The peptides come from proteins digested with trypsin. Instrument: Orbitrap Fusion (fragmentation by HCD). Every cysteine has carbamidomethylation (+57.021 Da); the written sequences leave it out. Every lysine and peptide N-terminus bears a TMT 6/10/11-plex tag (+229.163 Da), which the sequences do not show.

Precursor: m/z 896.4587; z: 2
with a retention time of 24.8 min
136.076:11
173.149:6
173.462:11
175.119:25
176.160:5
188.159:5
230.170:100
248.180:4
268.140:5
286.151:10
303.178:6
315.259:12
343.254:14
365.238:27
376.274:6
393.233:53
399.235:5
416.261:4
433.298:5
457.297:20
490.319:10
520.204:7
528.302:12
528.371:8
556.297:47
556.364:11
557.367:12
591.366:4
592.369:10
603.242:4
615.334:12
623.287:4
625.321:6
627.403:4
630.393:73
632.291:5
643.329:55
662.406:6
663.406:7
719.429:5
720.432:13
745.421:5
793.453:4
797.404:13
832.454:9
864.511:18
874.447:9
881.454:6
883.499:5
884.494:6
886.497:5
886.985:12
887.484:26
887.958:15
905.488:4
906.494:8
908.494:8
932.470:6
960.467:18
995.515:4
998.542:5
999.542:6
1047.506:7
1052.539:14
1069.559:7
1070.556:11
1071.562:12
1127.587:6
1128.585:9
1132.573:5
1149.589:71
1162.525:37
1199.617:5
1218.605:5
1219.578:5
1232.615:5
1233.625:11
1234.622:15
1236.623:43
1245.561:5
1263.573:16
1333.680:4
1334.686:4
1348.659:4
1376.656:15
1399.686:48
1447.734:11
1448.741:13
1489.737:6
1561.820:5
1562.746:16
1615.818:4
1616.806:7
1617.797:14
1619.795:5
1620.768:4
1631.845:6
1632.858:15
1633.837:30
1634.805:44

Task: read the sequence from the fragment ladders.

Neutral mass 1790.903 Da (precursor m/z 896.4587, 2+).

y ions: C-terminus first, starting mass water plus a proton (19.018):
y1 175.119: +156.101 = R
y2 303.178: +128.059 = Q
y3 416.261: +113.083 = L/I
y5 630.393: +214.132 = a mass that would fit L/I + T
y6 745.421: +115.028 = D
y7 832.454: +87.033 = S
y8 995.515: +163.061 = Y
y9 1052.539: +57.024 = G
y10 1149.589: +97.050 = P
y11 1236.623: +87.034 = S
y12 1399.686: +163.063 = Y
Last y -> MH+ (whole peptide): 392.22 = Y with the terminal +229.16

The b series is read from the N-terminus and starts from a proton (1.007):
b1 393.233: +392.226 = Y with the terminal +229.16
b2 556.297: +163.064 = Y
b3 643.329: +87.032 = S
b5 797.404: +154.075 = a mass that would fit G + P
b6 960.467: +163.063 = Y
b7 1047.506: +87.039 = S
b8 1162.525: +115.019 = D
b9 1263.573: +101.048 = T
b10 1376.656: +113.083 = L/I
b11 1489.737: +113.081 = L/I
b12 1617.797: +128.060 = Q
Going from the last b ion to the whole peptide (MH+ minus water): 156.10 = R

Record: peptide YYSPGYSDTLLQR, matched; mass 1790.904 Da, calculated. The mass differences alone cannot distinguish L from I.

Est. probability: 99%
Assignments:
- imm Y, 136.076
- y1, 175.119
- cleaved tag, 230.170
- y2-NH3, 286.151
- y2, 303.178
- a1, 365.238
- b1, 393.233
- y3-NH3, 399.235
- y3, 416.261
- int PGYSD, 520.204
- a2, 528.302
- b2, 556.297
- a3, 615.334
- b3-H2O, 625.321
- y5, 630.393
- b3, 643.329
- y6, 745.421
- b5, 797.404
- y7, 832.454
- a6, 932.470
- b6, 960.467
- y8, 995.515
- b7, 1047.506
- y9, 1052.539
- y10-NH3, 1132.573
- y10, 1149.589
- b8, 1162.525
- y11-H2O, 1218.605
- y11, 1236.623
- b9-H2O, 1245.561
- b9, 1263.573
- a10, 1348.659
- b10, 1376.656
- y12, 1399.686
- b11, 1489.737
- b12, 1617.797